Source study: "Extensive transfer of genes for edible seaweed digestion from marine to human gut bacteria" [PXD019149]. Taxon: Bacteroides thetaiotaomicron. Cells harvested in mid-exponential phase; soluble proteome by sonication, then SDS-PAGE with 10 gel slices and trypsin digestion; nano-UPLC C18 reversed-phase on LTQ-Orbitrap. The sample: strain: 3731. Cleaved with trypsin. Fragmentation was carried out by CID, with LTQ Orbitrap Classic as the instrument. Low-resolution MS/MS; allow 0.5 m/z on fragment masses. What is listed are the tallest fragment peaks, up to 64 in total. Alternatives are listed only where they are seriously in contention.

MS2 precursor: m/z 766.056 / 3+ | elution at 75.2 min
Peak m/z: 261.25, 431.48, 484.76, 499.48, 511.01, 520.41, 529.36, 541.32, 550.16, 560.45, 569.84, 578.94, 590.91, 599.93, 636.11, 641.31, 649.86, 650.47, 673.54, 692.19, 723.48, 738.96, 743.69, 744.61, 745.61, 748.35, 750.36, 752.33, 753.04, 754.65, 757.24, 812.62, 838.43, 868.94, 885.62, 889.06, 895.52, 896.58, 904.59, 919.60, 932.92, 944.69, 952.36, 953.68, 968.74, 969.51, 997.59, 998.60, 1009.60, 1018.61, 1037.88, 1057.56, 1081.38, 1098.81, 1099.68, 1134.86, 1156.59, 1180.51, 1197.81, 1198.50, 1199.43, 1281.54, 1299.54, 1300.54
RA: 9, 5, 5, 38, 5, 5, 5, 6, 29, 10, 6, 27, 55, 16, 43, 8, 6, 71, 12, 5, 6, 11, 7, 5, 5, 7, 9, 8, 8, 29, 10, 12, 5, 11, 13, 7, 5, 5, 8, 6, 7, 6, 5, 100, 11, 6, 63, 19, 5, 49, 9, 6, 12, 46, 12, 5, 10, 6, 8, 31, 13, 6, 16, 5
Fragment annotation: 261.25 [y3], 431.48 [y5], 499.48 [y10^2], 550.16 [y11^2], 560.45 [y6], 673.54 [y7], 723.48 [y14^2], 812.62 [b15^2], 868.94 [b16^2], 997.59 [y10], 1009.60 [b19-H2O^2], 1018.61 [b19^2], 1098.81 [y11], 1197.81 [y12], 1198.50 [b11], 1199.43 [b11 13C], 1299.54 [b12], 1300.54 [b12 13C]
Top hit: M(+15.99)GPLSADYFTVTPQVLEAVGGK
Match confidence: 90%
Other contenders: -
Mods: oxidation on M1 | Theoretical neutral mass: 2295.1457 Da | Order not shown by the fragments: M1-Y8, F9-T10, P13-V15, A18-V19, G20-K22